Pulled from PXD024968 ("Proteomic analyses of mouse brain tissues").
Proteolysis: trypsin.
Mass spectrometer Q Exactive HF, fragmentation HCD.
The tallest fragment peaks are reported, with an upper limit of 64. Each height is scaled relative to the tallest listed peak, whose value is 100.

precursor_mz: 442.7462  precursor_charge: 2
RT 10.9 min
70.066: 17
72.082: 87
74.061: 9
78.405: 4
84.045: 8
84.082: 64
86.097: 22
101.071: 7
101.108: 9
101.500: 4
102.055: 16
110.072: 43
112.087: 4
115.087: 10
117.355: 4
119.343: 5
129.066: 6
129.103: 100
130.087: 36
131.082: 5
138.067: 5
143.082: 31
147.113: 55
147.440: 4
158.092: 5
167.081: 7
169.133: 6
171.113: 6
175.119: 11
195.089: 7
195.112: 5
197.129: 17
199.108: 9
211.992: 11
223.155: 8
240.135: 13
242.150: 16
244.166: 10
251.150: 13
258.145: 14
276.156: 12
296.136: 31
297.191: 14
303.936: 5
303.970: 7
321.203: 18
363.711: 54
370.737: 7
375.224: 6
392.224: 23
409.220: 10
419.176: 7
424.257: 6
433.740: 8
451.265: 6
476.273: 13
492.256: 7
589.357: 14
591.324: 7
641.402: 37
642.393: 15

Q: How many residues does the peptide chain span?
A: The peptide has 8 residues.

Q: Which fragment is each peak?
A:
72.082  V immonium
74.061  a1
84.045  E-H2O immonium
84.082  K-NH3 immonium
86.097  L/I immonium
101.108  K immonium
102.055  E immonium
110.072  H immonium
129.103  y1-H2O
130.087  y1-NH3
131.082  a2
147.113  y1
195.089  int GH
223.155  int HI-CO
251.150  int HI
258.145  y2-H2O
276.156  y2
296.136  b3
363.711  y6 2+
375.224  y3
392.224  y7 2+
409.220  b4
433.740  precursor-H2O 2+
451.265  int HITV
476.273  y4
492.256  b5-H2O
589.357  y5
591.324  b6-H2O

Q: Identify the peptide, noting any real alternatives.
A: TGHITVEK
Posterior probability: 99%
Runners-up: none

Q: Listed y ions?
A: y1, y2, y3, y4, y5, y6 and y7.